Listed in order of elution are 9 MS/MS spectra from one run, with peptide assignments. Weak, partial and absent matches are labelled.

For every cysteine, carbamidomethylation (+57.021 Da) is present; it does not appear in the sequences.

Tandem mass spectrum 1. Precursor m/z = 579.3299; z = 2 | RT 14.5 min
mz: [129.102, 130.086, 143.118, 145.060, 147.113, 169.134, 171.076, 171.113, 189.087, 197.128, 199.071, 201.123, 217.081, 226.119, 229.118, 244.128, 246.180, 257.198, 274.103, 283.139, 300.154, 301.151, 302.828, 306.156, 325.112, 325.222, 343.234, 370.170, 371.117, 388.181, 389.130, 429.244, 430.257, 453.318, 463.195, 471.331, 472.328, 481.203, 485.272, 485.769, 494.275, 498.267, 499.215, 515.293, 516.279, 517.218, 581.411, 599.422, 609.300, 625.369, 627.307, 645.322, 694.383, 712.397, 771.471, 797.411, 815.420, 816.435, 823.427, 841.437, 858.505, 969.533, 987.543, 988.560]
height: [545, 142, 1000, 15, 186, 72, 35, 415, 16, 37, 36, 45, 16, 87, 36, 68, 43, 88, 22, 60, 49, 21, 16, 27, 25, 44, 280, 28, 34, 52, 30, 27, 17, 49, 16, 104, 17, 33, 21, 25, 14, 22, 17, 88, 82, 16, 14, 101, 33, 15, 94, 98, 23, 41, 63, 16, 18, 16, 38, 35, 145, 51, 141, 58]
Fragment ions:
* 147.113 = y1
* 246.180 = y2
* 343.234 = y3
* 471.331 = y4
* 599.422 = y5
* 771.471 = y7
* 858.505 = y8
* 987.543 = y9
* 494.275 = y9++
* 171.113 = b2
* 300.154 = b3
* 815.420 = b8
* 129.102 = y1-H2O
* 130.086 = y1-NH3
* 325.222 = y3-H2O
* 453.318 = y4-H2O
* 969.533 = y9-H2O
* 485.272 = y9-H2O++
* 485.769 = y9-NH3++
* 797.411 = b8-H2O
* 143.118 = a2
* 145.060 = SG internal
* 169.134 = PV-CO internal
* 189.087 = ES-CO internal
* 197.128 = PV internal
* 199.071 = ES-H2O internal
* 201.123 = VE-CO internal
* 217.081 = ES internal
* 229.118 = VE internal
* 244.128 = DK internal
* 257.198 = KK internal
* 274.103 = ESG internal
* 301.151 = GDK internal
* 388.181 = SGDK internal
* 389.130 = ESGD internal
* 429.244 = GDKK internal
Putative IDs:
1. AVESGDKKPVK, probability 0.99
Precursor error: +0.1 ppm
Matched intensity: 79%
Residues the ladder does not order: A1-V2, G5-D6

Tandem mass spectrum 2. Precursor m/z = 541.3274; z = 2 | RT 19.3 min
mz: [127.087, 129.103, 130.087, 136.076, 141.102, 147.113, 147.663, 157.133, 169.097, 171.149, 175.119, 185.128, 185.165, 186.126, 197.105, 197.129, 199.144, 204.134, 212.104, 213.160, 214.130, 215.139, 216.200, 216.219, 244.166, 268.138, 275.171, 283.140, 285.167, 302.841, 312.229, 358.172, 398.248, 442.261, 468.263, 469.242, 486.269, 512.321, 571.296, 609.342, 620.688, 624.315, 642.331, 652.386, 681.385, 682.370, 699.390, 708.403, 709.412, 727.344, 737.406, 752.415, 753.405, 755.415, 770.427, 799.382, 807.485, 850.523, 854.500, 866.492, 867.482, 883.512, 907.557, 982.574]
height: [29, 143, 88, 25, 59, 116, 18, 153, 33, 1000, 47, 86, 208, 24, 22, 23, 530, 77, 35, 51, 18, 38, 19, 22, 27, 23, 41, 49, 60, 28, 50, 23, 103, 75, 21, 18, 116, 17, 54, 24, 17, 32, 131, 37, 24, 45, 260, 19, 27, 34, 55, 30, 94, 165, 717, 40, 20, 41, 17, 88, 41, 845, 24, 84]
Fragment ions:
* 147.113 = y1
* 204.134 = y2
* 275.171 = y3
* 486.269 = y5
* 699.390 = y7
* 770.427 = y8
* 883.512 = y9
* 442.261 = y9++
* 982.574 = y10
* 199.144 = b2
* 312.229 = b3
* 807.485 = b8
* 129.103 = y1-H2O
* 130.087 = y1-NH3
* 469.242 = y5-NH3
* 682.370 = y7-NH3
* 753.405 = y8-NH3
* 866.492 = y9-NH3
* 171.149 = a2
* 157.133 = IA-CO internal
* 185.128 = IA internal
* 185.165 = VI-CO internal
* 212.104 = PN internal
* 213.160 = VI internal
* 214.130 = GR internal
* 283.140 = PNA internal
* 285.167 = AGR internal
* 398.248 = IAGR internal
Putative IDs:
1. VVIAGRPNAGK, probability 0.99
Precursor error: -0.1 ppm
Matched intensity: 80%
Residues the ladder does not order: G5-R6, P7-N8

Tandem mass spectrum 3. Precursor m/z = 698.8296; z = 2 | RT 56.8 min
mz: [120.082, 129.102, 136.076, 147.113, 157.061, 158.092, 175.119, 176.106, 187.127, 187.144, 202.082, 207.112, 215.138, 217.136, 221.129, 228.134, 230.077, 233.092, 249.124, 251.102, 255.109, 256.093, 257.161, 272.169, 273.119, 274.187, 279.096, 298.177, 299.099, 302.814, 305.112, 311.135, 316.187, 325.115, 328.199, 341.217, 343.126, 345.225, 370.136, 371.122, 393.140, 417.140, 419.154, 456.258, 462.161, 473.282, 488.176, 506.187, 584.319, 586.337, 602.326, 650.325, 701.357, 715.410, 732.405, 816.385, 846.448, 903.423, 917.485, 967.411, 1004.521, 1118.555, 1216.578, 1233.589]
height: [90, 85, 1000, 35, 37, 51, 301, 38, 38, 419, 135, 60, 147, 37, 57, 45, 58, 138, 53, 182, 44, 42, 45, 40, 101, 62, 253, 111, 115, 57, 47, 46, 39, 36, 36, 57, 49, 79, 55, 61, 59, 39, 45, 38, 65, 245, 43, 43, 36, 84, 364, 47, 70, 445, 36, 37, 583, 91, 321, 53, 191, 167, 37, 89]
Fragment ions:
* 175.119 = y1
* 274.187 = y2
* 345.225 = y3
* 473.282 = y4
* 602.326 = y5
* 715.410 = y6
* 846.448 = y7
* 917.485 = y8
* 1004.521 = y9
* 1118.555 = y10
* 1233.589 = y11
* 279.096 = b2
* 393.140 = b3
* 158.092 = y1-NH3
* 257.161 = y2-NH3
* 328.199 = y3-NH3
* 456.258 = y4-NH3
* 584.319 = y5-H2O
* 462.161 = b4-H2O
* 251.102 = a2
* 202.082 = NS internal
* 230.077 = DN internal
* 255.109 = NSA-H2O internal
* 273.119 = NSA internal
* 136.076 = imm Y
Putative IDs:
1. YDNSAMIEQAVR, probability 0.99
Precursor error: -0.4 ppm
Matched intensity: 65%
Residues the ladder does not order: none

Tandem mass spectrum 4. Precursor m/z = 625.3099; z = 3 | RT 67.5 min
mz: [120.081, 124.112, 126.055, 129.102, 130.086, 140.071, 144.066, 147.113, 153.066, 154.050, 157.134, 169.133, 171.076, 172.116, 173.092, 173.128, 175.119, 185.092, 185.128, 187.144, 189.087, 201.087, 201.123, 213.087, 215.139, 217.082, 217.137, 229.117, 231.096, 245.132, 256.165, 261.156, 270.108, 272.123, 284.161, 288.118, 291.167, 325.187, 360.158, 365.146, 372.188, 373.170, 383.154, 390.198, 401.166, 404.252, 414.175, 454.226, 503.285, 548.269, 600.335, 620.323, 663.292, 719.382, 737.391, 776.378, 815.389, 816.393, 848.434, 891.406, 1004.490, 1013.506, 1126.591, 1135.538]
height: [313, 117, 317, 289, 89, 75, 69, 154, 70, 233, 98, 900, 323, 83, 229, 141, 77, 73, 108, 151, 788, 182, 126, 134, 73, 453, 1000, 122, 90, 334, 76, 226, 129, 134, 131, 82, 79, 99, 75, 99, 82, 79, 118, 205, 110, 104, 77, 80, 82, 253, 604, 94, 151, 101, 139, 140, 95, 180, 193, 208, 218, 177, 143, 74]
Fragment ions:
* 147.113 = y1
* 390.198 = y3
* 503.285 = y4
* 600.335 = y5
* 737.391 = y6
* 1013.506 = y8
* 1126.591 = y9
* 217.082 = b2
* 129.102 = y1-H2O
* 130.086 = y1-NH3
* 372.188 = y3-H2O
* 373.170 = y3-NH3
* 719.382 = y6-H2O
* 848.434 = y7-H2O
* 189.087 = a2
* 325.187 = PLN internal
* 414.175 = FEH internal
* 120.081 = imm F
Putative IDs:
1. SEETSTIIFEHPLNEK, probability 0.98
Precursor error: -1.4 ppm
Matched intensity: 34%
Residues the ladder does not order: S1-E2, E3-I7, F9-E10, N14-E15
Looks chimeric with: IMIDLDGTENK, charge 2, m/z 624.81; its peaks: b2 245.132, y2 261.156, y5 548.269, y6 663.292, y7 776.378, y8 891.406, y9 1004.490, y10 1135.538

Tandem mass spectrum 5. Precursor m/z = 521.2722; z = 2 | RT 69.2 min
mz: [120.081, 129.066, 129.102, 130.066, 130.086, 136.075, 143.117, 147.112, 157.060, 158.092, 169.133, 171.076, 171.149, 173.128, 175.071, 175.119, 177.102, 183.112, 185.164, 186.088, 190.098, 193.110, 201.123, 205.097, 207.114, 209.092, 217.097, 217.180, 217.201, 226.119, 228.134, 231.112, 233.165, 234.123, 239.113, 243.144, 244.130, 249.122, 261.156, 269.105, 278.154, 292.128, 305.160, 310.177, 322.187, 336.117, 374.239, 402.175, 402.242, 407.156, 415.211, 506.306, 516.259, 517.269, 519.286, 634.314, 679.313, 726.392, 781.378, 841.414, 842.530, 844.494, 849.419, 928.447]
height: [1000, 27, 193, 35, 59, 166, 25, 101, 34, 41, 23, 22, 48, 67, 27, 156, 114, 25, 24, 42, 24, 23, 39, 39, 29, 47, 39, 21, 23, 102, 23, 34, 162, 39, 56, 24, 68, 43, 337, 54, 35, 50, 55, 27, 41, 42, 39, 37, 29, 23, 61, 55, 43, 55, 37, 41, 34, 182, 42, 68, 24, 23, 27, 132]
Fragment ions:
* 147.112 = y1
* 781.378 = y6
* 928.447 = y7
* 261.156 = b2
* 129.102 = y1-H2O
* 130.086 = y1-NH3
* 233.165 = a2
* 120.081 = imm F
Putative IDs:
1. LFSDEFRK, probability 0.80

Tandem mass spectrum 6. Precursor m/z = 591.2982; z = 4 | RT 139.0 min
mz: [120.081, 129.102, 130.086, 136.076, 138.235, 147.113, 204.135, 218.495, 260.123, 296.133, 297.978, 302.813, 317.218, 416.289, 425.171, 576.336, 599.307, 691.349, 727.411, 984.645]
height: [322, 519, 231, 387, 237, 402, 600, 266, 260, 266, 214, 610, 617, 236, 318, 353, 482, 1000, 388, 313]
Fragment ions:
* 147.113 = y1
* 204.135 = y2
* 317.218 = y3
* 576.336 = y6
* 296.133 = b3
* 425.171 = b4
* 129.102 = y1-H2O
* 130.086 = y1-NH3
* 260.123 = TGT internal
* 136.076 = imm Y
Putative IDs:
1. GTHEYCDVLDRVDIITGTLGK, probability 0.90
Precursor error: +0.1 ppm
Matched intensity: 49%
Residues the ladder does not order: G1-H3, Y5-I15, T16-T18

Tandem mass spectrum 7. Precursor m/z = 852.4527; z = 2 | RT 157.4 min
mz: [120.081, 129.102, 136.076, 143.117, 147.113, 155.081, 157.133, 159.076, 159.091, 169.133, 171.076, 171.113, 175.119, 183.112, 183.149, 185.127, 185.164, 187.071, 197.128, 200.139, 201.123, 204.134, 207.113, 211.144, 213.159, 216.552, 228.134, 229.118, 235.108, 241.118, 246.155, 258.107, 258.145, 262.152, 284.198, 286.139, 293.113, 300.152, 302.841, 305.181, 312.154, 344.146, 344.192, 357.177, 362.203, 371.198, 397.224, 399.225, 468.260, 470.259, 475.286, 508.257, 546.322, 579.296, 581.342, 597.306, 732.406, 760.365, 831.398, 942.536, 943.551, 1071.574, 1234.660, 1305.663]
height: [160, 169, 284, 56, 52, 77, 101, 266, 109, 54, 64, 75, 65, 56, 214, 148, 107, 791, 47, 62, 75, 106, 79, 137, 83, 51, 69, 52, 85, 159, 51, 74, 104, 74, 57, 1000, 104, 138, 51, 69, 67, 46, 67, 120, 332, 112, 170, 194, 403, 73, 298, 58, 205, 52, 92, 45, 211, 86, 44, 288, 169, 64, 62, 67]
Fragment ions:
* 147.113 = y1
* 204.134 = y2
* 305.181 = y3
* 362.203 = y4
* 475.286 = y5
* 546.322 = y6
* 732.406 = y7
* 942.536 = y9
* 1071.574 = y10
* 1234.660 = y11
* 1305.663 = y12
* 187.071 = b2
* 286.139 = b3
* 399.225 = b4
* 470.259 = b5
* 129.102 = y1-H2O
* 344.192 = y4-H2O
* 159.076 = a2
* 258.145 = a3
* 143.117 = AV-CO internal
* 157.133 = IA-CO internal
* 171.113 = AV internal
* 183.149 = PI-CO internal
* 185.127 = IA internal
* 185.164 = VI-CO internal
* 207.113 = AY-CO internal
* 211.144 = PI internal
* 213.159 = VI internal
* 235.108 = AY internal
* 284.198 = AVI internal
* 293.113 = YE internal
* 397.224 = PIW internal
* 468.260 = PIWA internal
* 581.342 = PIWAI internal
* 136.076 = imm Y
* 159.091 = imm W
Putative IDs:
1. DAVIAYEPIWAIGTGK, probability 0.99
Precursor error: -1.3 ppm
Matched intensity: 76%
Residues the ladder does not order: D1-A2, P8-I9

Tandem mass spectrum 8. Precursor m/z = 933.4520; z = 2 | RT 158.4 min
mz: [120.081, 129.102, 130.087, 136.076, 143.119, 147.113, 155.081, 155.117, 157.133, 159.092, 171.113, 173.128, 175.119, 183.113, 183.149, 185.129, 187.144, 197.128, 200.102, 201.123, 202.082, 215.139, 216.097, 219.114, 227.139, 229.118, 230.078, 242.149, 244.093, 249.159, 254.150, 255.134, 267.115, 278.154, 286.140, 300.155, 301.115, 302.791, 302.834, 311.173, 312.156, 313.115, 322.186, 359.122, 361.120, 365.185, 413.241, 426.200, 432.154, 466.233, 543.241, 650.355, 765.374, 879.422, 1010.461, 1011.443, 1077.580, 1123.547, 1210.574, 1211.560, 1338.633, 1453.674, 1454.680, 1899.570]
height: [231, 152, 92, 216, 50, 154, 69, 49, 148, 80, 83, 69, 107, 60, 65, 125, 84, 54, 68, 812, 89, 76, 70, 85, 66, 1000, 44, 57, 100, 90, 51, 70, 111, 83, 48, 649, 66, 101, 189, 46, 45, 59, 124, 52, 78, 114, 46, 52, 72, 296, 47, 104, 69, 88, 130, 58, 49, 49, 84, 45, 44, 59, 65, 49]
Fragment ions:
* 147.113 = y1
* 278.154 = y2
* 365.185 = y3
* 466.233 = y4
* 650.355 = y6
* 765.374 = y7
* 879.422 = y8
* 1010.461 = y9
* 1123.547 = y10
* 1210.574 = y11
* 1338.633 = y13
* 1453.674 = y14
* 229.118 = b2
* 300.155 = b3
* 413.241 = b4
* 129.102 = y1-H2O
* 130.087 = y1-NH3
* 201.123 = a2
* 157.133 = LA-CO internal
* 185.129 = LA internal
* 187.144 = IT-CO internal
* 197.128 = IT-H2O internal
* 202.082 = ND-CO internal
* 215.139 = IT internal
* 216.097 = GAS internal
* 230.078 = ND internal
* 244.093 = DGA internal
* 286.140 = IDG internal
* 301.115 = NDA internal
* 361.120 = MND internal
* 432.154 = MNDA internal
* 1454.680 = y14 isotope
Putative IDs:
1. DLAIDGASIMNDAITSMK, probability 0.99
Precursor error: -0.9 ppm
Matched intensity: 66%
Residues the ladder does not order: D1-L2, G6-A7, A13-I14

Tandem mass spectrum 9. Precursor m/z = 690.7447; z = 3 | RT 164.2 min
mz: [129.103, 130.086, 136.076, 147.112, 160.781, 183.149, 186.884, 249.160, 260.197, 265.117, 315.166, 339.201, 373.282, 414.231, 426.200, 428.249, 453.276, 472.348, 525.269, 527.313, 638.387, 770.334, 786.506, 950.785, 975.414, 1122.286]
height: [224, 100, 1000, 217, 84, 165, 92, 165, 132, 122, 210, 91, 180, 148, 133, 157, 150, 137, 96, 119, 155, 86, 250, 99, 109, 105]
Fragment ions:
* 147.112 = y1
* 260.197 = y2
* 373.282 = y3
* 472.348 = y4
* 786.506 = y7
* 428.249 = b4
* 638.387 = b6
* 129.103 = y1-H2O
* 130.086 = y1-NH3
* 339.201 = b3-H2O
* 315.166 = DKA internal
* 414.231 = SNIV internal
* 136.076 = imm Y
Putative IDs:
1. LDKAPIIEYLQSNIVLLK, probability 0.90
Precursor error: -0.7 ppm
Matched intensity: 66%
Residues the ladder does not order: L1-A4, P5-I6, I7-Q11, S12-I14

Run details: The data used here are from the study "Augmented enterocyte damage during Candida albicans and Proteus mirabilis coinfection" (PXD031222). Species in the dataset: Candida albicans and Proteus mirabilis HI4320. Conditions of this sample: strain: HI4320; medium: KBM cell culture medium; treatment: none (unconditioned medium); time: 5 h. Proteins were digested with trypsin. Instrument of acquisition: Q Exactive HF.